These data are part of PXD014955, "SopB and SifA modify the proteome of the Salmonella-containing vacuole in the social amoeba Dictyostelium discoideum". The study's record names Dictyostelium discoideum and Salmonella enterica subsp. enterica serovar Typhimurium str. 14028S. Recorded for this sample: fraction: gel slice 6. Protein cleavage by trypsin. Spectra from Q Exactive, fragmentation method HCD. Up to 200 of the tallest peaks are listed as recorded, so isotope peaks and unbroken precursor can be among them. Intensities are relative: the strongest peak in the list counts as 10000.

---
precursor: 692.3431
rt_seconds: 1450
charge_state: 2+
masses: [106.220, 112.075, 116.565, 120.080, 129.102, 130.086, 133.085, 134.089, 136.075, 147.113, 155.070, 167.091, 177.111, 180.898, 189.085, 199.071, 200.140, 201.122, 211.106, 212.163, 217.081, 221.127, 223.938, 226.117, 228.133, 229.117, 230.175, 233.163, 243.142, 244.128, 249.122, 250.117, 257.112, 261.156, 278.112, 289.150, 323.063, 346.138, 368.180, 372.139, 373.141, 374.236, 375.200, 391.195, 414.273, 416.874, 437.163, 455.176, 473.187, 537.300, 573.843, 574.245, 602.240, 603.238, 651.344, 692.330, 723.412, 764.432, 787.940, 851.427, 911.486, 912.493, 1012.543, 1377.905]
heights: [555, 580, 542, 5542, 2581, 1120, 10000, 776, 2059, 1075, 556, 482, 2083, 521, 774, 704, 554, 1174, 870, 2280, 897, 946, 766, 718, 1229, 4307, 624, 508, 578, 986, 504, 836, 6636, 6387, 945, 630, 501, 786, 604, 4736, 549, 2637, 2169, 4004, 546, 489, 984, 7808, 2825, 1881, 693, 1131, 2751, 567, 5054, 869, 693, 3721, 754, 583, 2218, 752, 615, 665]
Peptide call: [+27.9949]-DLDTFINYINK (confidence 90%)
PTMs: formylation on the N-terminus
Calculated monoisotopic mass: 1382.6718 Da
Intensity explained: 71%
Bond coverage: 9 of 10
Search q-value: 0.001
Taxon: Dictyostelium discoideum
Order not shown by the fragments: D1-L2
Fragment matches: immonium F = 120.080, y(1)-H2O = 129.102, y(1)-NH3 = 130.086, immonium Y = 136.075, y(1) = 147.113, int(DT-CO) = 189.085, int(DT-H2O) = 199.071, int(IN-CO) = 200.140, int(DT) = 217.081, int(TF-CO) = 221.127, int(IN) = 228.133, a(2) = 229.117, y(2)-NH3 = 244.128, int(TF) = 249.122, int(NY-CO) = 250.117, b(2) = 257.112, y(2) = 261.156, int(NY) = 278.112, b(3) = 372.139, b(3) isotope = 373.141, y(3) = 374.236, int(FIN) = 375.200, int(INY) = 391.195, b(4)-H2O = 455.176, b(4) = 473.187, y(4) = 537.300, b(5)-H2O = 602.240, b(5)-H2O isotope = 603.238, y(5) = 651.344, y(6) = 764.432, y(7) = 911.486, y(7) isotope = 912.493, y(8) = 1012.543